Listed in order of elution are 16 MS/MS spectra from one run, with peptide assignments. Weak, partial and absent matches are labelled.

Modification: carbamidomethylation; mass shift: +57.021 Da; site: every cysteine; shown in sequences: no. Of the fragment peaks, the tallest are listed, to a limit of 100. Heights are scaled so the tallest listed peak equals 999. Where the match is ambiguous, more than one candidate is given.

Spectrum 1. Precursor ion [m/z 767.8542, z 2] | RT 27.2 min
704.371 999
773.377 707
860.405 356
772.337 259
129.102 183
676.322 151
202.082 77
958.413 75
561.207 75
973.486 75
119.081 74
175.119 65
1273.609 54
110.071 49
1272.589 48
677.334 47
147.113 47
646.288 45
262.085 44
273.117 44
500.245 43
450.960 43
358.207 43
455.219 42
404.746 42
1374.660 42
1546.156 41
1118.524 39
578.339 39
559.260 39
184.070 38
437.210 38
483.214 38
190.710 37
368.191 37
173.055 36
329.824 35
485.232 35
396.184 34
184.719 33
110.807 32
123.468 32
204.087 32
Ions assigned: 147.11 = y1+ | 676.32 = y8+ | 773.38 = y9+ | 860.41 = y10+ | 973.49 = y11+ | 262.09 = b2+ | 561.21 = b6+ | 129.10 = y1-H2O+ | 184.07 = internal GGS-H2O | 202.08 = internal GGS | 396.18 = internal PPGGS
Ranked matches: {"TCGGGQISPPGGSSSGK picked at isotope +1": "90%"}
Calculated mass: 1532.6889 Da

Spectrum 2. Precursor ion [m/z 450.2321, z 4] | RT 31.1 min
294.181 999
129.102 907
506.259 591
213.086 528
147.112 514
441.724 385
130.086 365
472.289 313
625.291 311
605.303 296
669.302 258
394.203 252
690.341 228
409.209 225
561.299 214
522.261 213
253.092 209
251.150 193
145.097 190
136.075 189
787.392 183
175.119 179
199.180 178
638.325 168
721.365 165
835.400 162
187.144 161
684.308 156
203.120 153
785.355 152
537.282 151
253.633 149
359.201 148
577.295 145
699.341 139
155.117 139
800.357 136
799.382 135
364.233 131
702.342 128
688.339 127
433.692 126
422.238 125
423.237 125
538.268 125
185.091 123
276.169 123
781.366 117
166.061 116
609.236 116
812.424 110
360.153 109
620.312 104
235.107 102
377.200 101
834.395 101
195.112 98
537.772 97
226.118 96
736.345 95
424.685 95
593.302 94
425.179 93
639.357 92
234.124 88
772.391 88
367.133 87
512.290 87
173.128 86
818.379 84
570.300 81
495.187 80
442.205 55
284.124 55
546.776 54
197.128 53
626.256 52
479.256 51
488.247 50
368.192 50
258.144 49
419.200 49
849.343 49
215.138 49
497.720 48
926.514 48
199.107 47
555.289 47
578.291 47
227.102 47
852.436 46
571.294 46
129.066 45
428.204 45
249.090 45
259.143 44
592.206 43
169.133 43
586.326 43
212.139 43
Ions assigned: 147.11 = y1+ | 294.18 = y2+ | 409.21 = y3+ | 506.26 = y4+ | 253.63 = y4++ | 577.30 = y5+ | 834.40 = y7+ | 364.23 = b3+ | 479.26 = b4+ | 593.30 = b5+ | 721.37 = b6+ | 835.40 = b7+ | 546.78 = b9++ | 129.10 = y1-H2O+ | 130.09 = y1-NH3+ | 276.17 = y2-H2O+ | 488.25 = y4-H2O+ | 818.38 = b7-NH3+ | 537.77 = b9-H2O++ | 199.18 = a2+ | 284.12 = internal APD | 360.15 = internal PDF | 367.13 = internal HDN | 538.27 = b9-H2O++ isotope
Ranked matches: {"IIHDNQNKEQAPDFK picked at isotope +1": "99%"}
Calculated mass: 1795.8853 Da; Species: Mytilus edulis

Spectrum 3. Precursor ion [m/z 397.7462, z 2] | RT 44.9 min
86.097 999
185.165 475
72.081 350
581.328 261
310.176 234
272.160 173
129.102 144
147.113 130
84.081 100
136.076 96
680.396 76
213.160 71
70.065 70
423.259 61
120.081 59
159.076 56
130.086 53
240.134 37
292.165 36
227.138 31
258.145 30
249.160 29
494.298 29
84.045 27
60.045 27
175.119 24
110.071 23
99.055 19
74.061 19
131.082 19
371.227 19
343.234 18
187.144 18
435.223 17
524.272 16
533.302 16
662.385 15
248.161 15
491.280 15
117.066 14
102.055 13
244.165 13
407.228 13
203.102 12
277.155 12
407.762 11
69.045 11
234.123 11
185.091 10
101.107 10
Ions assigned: 147.11 = y1+ | 310.18 = y2+ | 423.26 = y3+ | 494.30 = y4+ | 581.33 = y5+ | 680.40 = y6+ | 213.16 = b2+ | 371.23 = b4+ | 129.10 = y1-H2O+ | 130.09 = y1-NH3+ | 292.17 = y2-H2O+ | 662.39 = y6-H2O+ | 185.17 = a2+ | 343.23 = a4+ | 131.08 = internal SA-CO | 159.08 = internal SA | 240.13 = internal VSA-H2O | 249.16 = internal LY-CO | 258.15 = internal VSA | 272.16 = internal SAL | 277.16 = internal LY | 435.22 = internal SALY | 60.05 = imm S | 72.08 = imm V | 84.08 = imm K-NH3 | 86.10 = imm L/I | 101.11 = imm K | 136.08 = imm Y
Ranked matches: {"LVSALYK picked at isotope +1": "99%"}
Calculated mass: 792.4745 Da; Species: Mytilus edulis

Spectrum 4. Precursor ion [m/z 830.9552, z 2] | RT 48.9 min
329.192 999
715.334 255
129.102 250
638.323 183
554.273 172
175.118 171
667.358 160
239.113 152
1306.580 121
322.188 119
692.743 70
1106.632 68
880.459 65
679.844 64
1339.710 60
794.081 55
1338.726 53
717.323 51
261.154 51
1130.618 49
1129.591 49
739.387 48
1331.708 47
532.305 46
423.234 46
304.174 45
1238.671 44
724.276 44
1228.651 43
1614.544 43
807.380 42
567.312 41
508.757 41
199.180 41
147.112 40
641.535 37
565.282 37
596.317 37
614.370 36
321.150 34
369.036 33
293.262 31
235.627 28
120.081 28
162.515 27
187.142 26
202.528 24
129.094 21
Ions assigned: 175.12 = y1+ | 329.19 = y3+ | 638.32 = y6+ | 880.46 = y8+ | 1106.63 = y10+ | 1338.73 = y12+ | 322.19 = b3+ | 423.23 = b4+ | 554.27 = b5+ | 667.36 = b6+ | 1331.71 = b12+ | 304.17 = b3-H2O+ | 239.11 = internal HT
Ranked matches: {"AIHTMLINKPPDPGR picked at isotope +1": "99%"}
Calculated mass: 1658.8926 Da

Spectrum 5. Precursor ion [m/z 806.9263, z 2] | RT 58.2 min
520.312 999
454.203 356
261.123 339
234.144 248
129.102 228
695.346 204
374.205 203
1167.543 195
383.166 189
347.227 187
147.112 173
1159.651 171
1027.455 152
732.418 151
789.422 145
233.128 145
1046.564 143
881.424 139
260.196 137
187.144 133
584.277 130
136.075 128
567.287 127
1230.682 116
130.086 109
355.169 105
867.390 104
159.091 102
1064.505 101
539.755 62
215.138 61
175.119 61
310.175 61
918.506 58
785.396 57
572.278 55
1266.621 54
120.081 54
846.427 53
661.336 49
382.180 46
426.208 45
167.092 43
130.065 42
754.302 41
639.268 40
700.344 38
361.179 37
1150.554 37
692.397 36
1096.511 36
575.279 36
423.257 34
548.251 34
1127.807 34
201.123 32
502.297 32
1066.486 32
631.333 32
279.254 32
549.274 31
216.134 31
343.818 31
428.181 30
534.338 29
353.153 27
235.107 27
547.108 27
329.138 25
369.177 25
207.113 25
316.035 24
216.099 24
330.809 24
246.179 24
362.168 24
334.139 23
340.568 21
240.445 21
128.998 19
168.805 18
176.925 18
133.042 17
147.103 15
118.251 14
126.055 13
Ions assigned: 147.11 = y1+ | 234.14 = y2+ | 347.23 = y3+ | 732.42 = y7+ | 918.51 = y8+ | 1046.56 = y9+ | 1159.65 = y10+ | 1230.68 = y11+ | 383.17 = b4+ | 454.20 = b5+ | 567.29 = b6+ | 695.35 = b7+ | 881.42 = b8+ | 1096.51 = b10+ | 1167.54 = b11+ | 584.28 = b11++ | 1266.62 = b12+ | 129.10 = y1-H2O+ | 130.09 = y1-NH3+ | 216.13 = y2-H2O+ | 549.27 = b6-H2O+ | 539.76 = b10-H2O++ | 575.28 = b11-H2O++ | 355.17 = a4+ | 426.21 = a5+ | 353.15 = internal SGHA | 159.09 = imm W
Ranked matches: {"TSGHAIQWSQAVISK": "99%"}
Calculated mass: 1611.8369 Da

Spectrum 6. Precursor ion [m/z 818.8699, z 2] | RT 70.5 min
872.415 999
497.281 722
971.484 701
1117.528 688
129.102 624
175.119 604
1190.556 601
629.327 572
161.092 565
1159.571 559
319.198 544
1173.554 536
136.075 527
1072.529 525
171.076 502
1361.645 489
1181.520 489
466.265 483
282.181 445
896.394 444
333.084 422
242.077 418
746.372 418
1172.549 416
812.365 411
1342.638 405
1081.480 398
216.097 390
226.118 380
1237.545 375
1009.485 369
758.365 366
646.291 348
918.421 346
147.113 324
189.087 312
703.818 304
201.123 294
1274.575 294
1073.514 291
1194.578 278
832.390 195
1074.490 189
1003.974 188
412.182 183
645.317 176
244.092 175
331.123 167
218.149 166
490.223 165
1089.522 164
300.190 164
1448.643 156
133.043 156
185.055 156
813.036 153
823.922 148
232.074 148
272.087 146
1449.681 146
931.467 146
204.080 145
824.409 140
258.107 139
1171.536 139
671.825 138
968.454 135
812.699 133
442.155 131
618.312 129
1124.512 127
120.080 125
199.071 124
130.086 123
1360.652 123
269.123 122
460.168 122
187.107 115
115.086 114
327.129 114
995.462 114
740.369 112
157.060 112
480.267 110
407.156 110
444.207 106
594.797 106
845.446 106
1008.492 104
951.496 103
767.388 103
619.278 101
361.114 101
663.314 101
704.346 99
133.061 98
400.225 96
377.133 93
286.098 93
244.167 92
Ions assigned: 175.12 = y1+ | 490.22 = y4+ | 618.31 = y5+ | 746.37 = y6+ | 845.45 = y7+ | 1089.52 = y9+ | 1190.56 = y10+ | 1360.65 = y12+ | 333.08 = b3+ | 1172.55 = y10-H2O+ | 1173.55 = y10-NH3+ | 1342.64 = y12-H2O+ | 671.83 = y12-H2O++ | 133.04 = imm C(cam) | 1361.65 = y12+ isotope
Ranked matches: {"DCGLTDEVQKAEDR picked at isotope +1": "99%"}
Calculated mass: 1634.7206 Da; Species: Mytilus edulis

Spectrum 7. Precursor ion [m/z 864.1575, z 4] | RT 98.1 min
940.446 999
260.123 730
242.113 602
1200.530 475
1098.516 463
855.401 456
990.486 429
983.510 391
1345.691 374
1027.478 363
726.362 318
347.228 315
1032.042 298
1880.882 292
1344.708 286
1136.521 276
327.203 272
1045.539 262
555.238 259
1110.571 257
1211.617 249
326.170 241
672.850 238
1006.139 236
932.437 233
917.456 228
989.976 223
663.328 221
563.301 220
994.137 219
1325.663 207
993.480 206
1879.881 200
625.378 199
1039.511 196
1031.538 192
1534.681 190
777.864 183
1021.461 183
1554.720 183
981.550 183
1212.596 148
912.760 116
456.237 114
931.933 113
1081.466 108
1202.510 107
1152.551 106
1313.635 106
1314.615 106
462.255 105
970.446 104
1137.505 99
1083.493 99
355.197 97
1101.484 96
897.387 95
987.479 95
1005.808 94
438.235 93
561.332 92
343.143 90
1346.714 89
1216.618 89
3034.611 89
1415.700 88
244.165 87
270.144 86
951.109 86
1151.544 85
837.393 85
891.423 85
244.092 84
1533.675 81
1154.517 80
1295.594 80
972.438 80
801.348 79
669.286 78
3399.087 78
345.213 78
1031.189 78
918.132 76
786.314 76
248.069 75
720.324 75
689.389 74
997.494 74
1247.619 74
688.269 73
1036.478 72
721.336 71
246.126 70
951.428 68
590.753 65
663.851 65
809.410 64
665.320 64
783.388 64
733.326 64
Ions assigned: 347.23 = y3+ | 462.26 = y4+ | 563.30 = y5+ | 726.36 = y6+ | 855.40 = y7+ | 983.51 = y8+ | 1098.52 = y9+ | 1211.62 = y10+ | 1325.66 = y11+ | 663.33 = y11++ | 1554.72 = y13+ | 777.86 = y13++ | 1879.88 = y16+ | 940.45 = y16++ | 989.98 = y17++ | 1039.51 = y18++ | 1151.54 = y20++ | 260.12 = b3+ | 837.39 = y7-H2O+ | 931.93 = y16-NH3++ | 242.11 = b3-H2O+ | 355.20 = b4-H2O+ | 456.24 = b5-H2O+ | 326.17 = internal PVE | 555.24 = internal PVEND | 932.44 = y16-NH3++ isotope | 1880.88 = y16+ isotope
Ranked matches: {"TGTLTEDGLDM(+15.99)HSVVPVENDNLDKEYTDLSK picked at isotope +2": "98%"}
Calculated mass: 3450.5984 Da; Species: Mytilus edulis

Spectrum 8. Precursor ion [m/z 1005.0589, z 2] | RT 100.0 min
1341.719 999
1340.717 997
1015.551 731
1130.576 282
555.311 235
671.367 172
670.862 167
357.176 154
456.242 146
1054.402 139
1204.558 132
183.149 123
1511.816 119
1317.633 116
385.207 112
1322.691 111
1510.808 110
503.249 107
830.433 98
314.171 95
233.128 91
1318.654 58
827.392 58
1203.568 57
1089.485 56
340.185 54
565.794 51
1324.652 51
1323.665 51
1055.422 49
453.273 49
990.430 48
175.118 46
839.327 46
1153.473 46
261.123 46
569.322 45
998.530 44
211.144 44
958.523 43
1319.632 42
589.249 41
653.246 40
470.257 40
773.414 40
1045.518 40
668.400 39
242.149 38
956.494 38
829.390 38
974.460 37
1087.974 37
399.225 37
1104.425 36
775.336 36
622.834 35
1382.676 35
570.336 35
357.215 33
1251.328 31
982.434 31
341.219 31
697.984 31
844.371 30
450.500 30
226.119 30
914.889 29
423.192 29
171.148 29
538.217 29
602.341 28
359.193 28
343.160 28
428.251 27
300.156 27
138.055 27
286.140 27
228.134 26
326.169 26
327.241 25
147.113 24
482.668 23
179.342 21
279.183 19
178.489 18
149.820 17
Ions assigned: 175.12 = y1+ | 1340.72 = y10+ | 670.86 = y10++ | 343.16 = b3+ | 456.24 = b4+ | 555.31 = b5+ | 668.40 = b6+ | 1322.69 = y10-H2O+ | 1323.67 = y10-NH3+ | 830.43 = b14-H2O++ | 428.25 = a4+ | 341.22 = internal NLI | 671.37 = y10++ isotope | 1341.72 = y10+ isotope
Ranked matches: {"DNLIVLQSM(+15.99)LFHLHRR picked at isotope +1": "15%", "DNIIVLQSM(+15.99)LFHLHRR picked at isotope +1": "15%"}
These differ only by I and L, which have the same mass.

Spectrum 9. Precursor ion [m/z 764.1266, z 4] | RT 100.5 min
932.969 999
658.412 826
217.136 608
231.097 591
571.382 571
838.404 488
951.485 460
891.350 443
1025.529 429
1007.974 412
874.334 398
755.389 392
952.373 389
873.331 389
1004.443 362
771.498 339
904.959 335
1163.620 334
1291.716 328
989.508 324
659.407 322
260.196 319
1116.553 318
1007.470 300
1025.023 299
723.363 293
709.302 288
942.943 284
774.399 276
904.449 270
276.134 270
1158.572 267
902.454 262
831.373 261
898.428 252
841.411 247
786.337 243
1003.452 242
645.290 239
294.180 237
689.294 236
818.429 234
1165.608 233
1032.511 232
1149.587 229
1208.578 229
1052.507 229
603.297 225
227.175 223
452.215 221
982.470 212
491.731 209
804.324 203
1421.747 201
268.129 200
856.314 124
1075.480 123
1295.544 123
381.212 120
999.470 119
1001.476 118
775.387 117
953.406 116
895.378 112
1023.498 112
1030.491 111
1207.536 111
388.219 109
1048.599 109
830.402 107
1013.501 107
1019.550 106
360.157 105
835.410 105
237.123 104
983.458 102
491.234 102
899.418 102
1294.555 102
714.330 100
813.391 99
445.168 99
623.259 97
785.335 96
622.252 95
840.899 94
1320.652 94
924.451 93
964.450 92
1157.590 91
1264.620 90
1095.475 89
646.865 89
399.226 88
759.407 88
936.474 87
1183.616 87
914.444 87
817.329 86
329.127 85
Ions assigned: 260.20 = y2+ | 571.38 = y5+ | 658.41 = y6+ | 771.50 = y7+ | 1048.60 = y9+ | 1163.62 = y10+ | 1291.72 = y11+ | 818.43 = y14++ | 904.45 = y16++ | 603.30 = y16+++ | 932.97 = y17++ | 989.51 = y18++ | 1025.02 = y19++ | 360.16 = b3+ | 689.29 = b6+ | 804.32 = b7+ | 891.35 = b8+ | 1004.44 = b9+ | 1075.48 = b10+ | 759.41 = y13-NH3++ | 924.45 = y17-NH3++ | 1116.55 = y21-NH3++ | 873.33 = b8-H2O+ | 874.33 = b8-NH3+ | 217.14 = a2+ | 399.23 = internal ISPT | 445.17 = internal DSNQ | 1025.53 = y19++ isotope
Ranked matches: {"MIDSNQDSIAIGGDTNEKDNYISPTILK picked at isotope +1": "99%"}
Calculated mass: 3051.4707 Da

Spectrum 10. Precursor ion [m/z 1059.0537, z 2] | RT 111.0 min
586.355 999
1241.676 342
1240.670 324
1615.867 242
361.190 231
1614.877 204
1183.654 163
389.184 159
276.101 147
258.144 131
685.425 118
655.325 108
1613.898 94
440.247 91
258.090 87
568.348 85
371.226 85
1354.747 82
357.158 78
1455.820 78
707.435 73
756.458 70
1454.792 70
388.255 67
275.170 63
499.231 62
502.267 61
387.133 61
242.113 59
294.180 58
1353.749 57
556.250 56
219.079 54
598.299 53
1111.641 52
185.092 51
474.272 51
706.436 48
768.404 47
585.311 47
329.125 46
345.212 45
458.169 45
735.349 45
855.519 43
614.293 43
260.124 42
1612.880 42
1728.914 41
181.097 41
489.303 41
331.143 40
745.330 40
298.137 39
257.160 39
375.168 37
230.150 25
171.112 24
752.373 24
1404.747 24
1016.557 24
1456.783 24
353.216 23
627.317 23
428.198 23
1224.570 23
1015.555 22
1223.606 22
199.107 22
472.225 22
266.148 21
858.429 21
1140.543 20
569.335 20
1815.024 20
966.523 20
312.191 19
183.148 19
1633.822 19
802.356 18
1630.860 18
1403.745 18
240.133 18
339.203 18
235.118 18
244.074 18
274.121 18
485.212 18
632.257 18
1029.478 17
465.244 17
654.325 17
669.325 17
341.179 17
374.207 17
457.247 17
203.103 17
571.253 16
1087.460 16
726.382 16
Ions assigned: 275.17 = y2+ | 388.26 = y3+ | 489.30 = y4+ | 586.36 = y5+ | 685.43 = y6+ | 756.46 = y7+ | 855.52 = y8+ | 1015.56 = y9+ | 1183.65 = y11+ | 1240.67 = y12+ | 1353.75 = y13+ | 1454.79 = y14+ | 219.08 = b2+ | 276.10 = b3+ | 389.18 = b4+ | 502.27 = b5+ | 257.16 = y2-H2O+ | 258.14 = y2-NH3+ | 371.23 = y3-NH3+ | 568.35 = y5-H2O+ | 569.34 = y5-NH3+ | 258.09 = b3-H2O+ | 745.33 = b7-H2O+ | 361.19 = a4+ | 474.27 = a5+ | 171.11 = internal GI | 181.10 = internal PT-H2O | 199.11 = internal PT | 274.12 = internal IC | 294.18 = internal PTL-H2O | 312.19 = internal PTL | 329.13 = internal PAC | 331.14 = internal ACV | 339.20 = internal IGPA | 357.16 = internal ICT-H2O | 375.17 = internal ICT | 428.20 = internal PACV | 440.25 = internal PTLQ | 499.23 = internal PACVA | 598.30 = internal PACVAV | 1016.56 = y9+ isotope | 1241.68 = y12+ isotope | 1354.75 = y13+ isotope
Ranked matches: {"MSGIICTIGPACVAVPTLQK picked at isotope +1": "99%"}
Calculated mass: 2115.0890 Da; Species: Mytilus edulis

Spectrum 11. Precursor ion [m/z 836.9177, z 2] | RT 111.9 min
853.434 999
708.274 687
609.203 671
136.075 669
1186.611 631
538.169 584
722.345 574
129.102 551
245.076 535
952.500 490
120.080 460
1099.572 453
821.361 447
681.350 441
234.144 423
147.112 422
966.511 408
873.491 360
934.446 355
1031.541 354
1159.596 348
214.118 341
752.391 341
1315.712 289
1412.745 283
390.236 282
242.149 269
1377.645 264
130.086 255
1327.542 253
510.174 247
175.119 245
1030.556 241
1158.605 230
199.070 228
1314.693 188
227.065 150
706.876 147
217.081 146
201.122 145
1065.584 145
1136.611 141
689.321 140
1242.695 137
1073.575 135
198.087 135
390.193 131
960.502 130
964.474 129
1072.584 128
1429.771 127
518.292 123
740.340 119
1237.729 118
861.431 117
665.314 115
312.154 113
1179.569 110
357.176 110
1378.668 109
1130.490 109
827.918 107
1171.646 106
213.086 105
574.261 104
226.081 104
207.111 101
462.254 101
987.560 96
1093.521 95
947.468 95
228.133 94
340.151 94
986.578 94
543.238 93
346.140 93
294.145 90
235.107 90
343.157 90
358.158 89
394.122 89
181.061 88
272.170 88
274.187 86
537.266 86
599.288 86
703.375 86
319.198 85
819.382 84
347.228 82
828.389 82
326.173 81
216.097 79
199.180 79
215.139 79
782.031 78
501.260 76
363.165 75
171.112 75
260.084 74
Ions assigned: 147.11 = y1+ | 319.20 = y3+ | 390.24 = y4+ | 518.29 = y5+ | 681.35 = y6+ | 752.39 = y7+ | 853.43 = y8+ | 952.50 = y9+ | 1099.57 = y10+ | 1186.61 = y11+ | 1314.69 = y12+ | 245.08 = b2+ | 358.16 = b3+ | 819.38 = b7+ | 129.10 = y1-H2O+ | 130.09 = y1-NH3+ | 201.12 = y2-NH3+ | 501.26 = y5-NH3+ | 227.07 = b2-H2O+ | 340.15 = b3-H2O+ | 217.08 = a2+ | 827.92 = precursor-NH3++ | 357.18 = internal DLQ | 363.17 = internal QSF | 120.08 = imm F | 136.08 = imm Y
Ranked matches: {"EDLQSFVTAYQATAK picked at isotope +1": "99%"}
Calculated mass: 1670.8152 Da; Species: Mytilus edulis

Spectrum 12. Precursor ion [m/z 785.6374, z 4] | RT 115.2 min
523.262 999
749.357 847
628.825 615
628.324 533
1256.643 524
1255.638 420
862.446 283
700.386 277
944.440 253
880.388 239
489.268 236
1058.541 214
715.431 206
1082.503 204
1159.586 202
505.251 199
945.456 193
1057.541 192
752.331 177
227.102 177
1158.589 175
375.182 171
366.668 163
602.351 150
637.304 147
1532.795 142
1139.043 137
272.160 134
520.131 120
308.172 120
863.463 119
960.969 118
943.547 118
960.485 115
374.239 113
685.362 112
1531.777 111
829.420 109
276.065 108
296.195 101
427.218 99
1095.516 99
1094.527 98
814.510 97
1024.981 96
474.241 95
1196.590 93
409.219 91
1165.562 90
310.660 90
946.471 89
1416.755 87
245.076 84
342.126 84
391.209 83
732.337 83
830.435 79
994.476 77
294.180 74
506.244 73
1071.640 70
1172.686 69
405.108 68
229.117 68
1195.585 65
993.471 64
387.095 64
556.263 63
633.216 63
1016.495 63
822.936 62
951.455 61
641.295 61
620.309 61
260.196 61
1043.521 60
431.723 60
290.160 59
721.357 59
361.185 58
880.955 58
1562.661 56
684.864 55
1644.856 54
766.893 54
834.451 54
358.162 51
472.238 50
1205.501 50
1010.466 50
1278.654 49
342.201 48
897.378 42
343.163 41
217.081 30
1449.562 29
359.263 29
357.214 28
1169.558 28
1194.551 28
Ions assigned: 260.20 = y2+ | 374.24 = y3+ | 489.27 = y4+ | 602.35 = y5+ | 715.43 = y6+ | 814.51 = y7+ | 943.55 = y8+ | 1071.64 = y9+ | 1172.69 = y10+ | 1416.76 = y12+ | 1531.78 = y13+ | 1644.86 = y14+ | 822.94 = y14++ | 1024.98 = y17++ | 1082.50 = y18++ | 1139.04 = y19++ | 1195.59 = y20++ | 308.17 = b3+ | 409.22 = b4+ | 523.26 = b5+ | 620.31 = b6+ | 310.66 = b6++ | 749.36 = b7+ | 375.18 = b7++ | 862.45 = b8+ | 431.72 = b8++ | 357.21 = y3-NH3+ | 472.24 = y4-NH3+ | 951.46 = y16-H2O++ | 290.16 = b3-H2O+ | 391.21 = b4-H2O+ | 505.25 = b5-H2O+ | 732.34 = b7-NH3+ | 366.67 = b7-NH3++ | 721.36 = a7+ | 834.45 = a8+ | 217.08 = internal DE-CO | 227.10 = internal PE | 229.12 = internal LD | 245.08 = internal DE | 272.16 = internal AVT | 276.07 = internal CD | 342.20 = internal ILD | 343.16 = internal IDN | 358.16 = internal LDE | 387.10 = internal DEC-H2O | 405.11 = internal DEC | 520.13 = internal DECD
Ranked matches: {"HAVTNPEILDECDIDDETKEVLIDNIK picked at isotope +1": "99%"}
Calculated mass: 3137.5074 Da; Species: Mytilus edulis

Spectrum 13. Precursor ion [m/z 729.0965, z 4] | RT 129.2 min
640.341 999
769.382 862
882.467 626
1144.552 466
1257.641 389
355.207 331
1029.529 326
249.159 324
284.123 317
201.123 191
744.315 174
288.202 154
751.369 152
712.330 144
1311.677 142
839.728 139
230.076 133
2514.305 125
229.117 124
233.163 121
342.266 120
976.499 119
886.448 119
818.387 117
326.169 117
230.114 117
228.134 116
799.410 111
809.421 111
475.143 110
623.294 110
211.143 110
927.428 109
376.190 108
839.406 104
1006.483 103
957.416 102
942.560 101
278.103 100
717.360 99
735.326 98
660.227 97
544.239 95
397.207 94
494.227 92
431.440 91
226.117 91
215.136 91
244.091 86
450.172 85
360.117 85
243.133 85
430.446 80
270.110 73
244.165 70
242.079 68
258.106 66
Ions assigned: 355.21 = y3+ | 640.34 = y6+ | 769.38 = y7+ | 882.47 = y8+ | 1029.53 = y9+ | 1144.55 = y10+ | 1257.64 = y11+ | 284.12 = b3+ | 397.21 = b4+ | 201.12 = y2-NH3+ | 751.37 = y7-H2O+ | 376.19 = y7-H2O++ | 211.14 = internal PL | 229.12 = internal EV | 230.08 = internal DN | 230.11 = internal QE-CO | 243.13 = internal LE | 244.09 = internal DQ | 258.11 = internal QE | 326.17 = internal DPL | 660.23 = internal PM(+15.99)DDNA
Ranked matches: {"ADPLPM(+15.99)DDNAKDQEVLDFLEGVEHAK picked at isotope +1": "85%"}
Calculated mass: 2911.3546 Da; Species: Mytilus edulis

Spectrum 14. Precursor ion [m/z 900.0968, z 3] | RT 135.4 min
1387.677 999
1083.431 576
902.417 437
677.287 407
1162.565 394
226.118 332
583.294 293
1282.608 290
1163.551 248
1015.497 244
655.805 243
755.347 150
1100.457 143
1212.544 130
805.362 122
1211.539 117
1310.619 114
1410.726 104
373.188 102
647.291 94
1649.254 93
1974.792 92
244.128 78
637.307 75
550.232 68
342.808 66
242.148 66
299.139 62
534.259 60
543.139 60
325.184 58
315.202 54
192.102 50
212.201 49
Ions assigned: 583.29 = y4+ | 755.35 = y6+ | 902.42 = y7+ | 1015.50 = y8+ | 1162.57 = y9+ | 1387.68 = y11+ | 677.29 = b5+ | 1083.43 = b8+ | 1211.54 = b9+ | 1310.62 = b10+ | 655.81 = b10++ | 637.31 = y10-NH3++ | 647.29 = b10-NH3++ | 1282.61 = a10+ | 226.12 = internal PQ | 244.13 = internal DK | 373.19 = internal PQF | 1212.54 = b9+ isotope
Ranked matches: {"RFEEDQYDKVPQFIFGDFNFR picked at isotope +1": "99%"}
Calculated mass: 2696.2660 Da; Species: Mytilus edulis

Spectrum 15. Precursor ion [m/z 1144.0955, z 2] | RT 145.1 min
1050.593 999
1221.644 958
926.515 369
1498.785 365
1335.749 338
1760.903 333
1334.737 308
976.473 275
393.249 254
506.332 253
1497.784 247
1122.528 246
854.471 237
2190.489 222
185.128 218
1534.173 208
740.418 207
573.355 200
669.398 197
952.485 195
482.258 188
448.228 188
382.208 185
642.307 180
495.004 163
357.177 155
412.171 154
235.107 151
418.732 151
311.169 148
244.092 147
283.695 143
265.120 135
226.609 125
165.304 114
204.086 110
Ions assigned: 393.25 = y3+ | 506.33 = y4+ | 669.40 = y5+ | 854.47 = y7+ | 1050.59 = y9+ | 1221.64 = y11+ | 1334.74 = y12+ | 1497.78 = y13+ | 185.13 = b2+ | 642.31 = b6+ | 1122.53 = b10+ | 235.11 = internal AY | 244.09 = internal EN | 311.17 = internal NPV | 357.18 = internal LEN | 382.21 = internal LGNP | 1335.75 = y12+ isotope | 1498.79 = y13+ isotope
Ranked matches: {"ALENVDFYLGNPVNAYLFVK picked at isotope +1": "99%"}
Calculated mass: 2285.1732 Da

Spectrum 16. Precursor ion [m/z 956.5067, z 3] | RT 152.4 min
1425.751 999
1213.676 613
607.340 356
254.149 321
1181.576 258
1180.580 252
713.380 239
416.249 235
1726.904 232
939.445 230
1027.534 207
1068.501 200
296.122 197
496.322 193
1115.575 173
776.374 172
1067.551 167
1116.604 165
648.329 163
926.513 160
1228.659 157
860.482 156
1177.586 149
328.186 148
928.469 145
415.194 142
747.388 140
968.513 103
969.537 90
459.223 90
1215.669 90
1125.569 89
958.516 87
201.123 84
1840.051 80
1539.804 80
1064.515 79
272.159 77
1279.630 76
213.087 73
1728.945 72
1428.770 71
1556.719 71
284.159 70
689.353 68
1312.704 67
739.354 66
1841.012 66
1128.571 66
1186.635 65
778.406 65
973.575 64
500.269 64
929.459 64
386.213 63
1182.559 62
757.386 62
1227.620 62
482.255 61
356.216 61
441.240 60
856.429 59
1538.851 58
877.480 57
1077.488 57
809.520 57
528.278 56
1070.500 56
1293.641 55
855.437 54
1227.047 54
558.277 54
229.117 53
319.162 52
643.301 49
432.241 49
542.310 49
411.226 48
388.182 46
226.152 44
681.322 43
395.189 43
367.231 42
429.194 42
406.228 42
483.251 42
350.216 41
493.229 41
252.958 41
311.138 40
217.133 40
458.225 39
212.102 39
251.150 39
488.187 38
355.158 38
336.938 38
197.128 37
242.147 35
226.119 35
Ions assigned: 496.32 = y4+ | 809.52 = y7+ | 969.54 = y8+ | 1116.60 = y9+ | 1213.68 = y10+ | 607.34 = y10++ | 1425.75 = y12+ | 713.38 = y12++ | 1726.90 = y15+ | 272.16 = b3+ | 500.27 = b5+ | 928.47 = b9+ | 1027.53 = b10+ | 1538.85 = b15+ | 855.44 = y15-NH3++ | 254.15 = b3-H2O+ | 367.23 = b4-H2O+ | 482.26 = b5-H2O+ | 328.19 = internal VLD | 350.22 = internal LVH | 415.19 = internal SNNV | 441.24 = internal NNVI
Ranked matches: {"ATVLDLSNNVISTLPDPFCTLVHLVK picked at isotope +1": "45%", "ATVLDLSNN(+0.98)VISTLPDPFCTLVHLVK": "30%", "ATVLDLSN(+0.98)NVISTLPDPFCTLVHLVK": "5%"}
Species: Mytilus edulis

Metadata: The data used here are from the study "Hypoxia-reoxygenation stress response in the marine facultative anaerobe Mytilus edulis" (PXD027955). Species: Mytilus edulis. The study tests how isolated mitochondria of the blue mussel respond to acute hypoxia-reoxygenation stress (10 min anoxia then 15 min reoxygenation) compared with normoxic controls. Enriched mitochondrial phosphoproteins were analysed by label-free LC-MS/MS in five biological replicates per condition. Conditions of this sample: material: digestive gland mitochondria; extract: phosphoprotein enrichment; treatment: hypoxia-reoxygenation (10 min anoxia, 15 min reoxygenation). Proteolysis: trypsin. Note that the instrument was Q Exactive.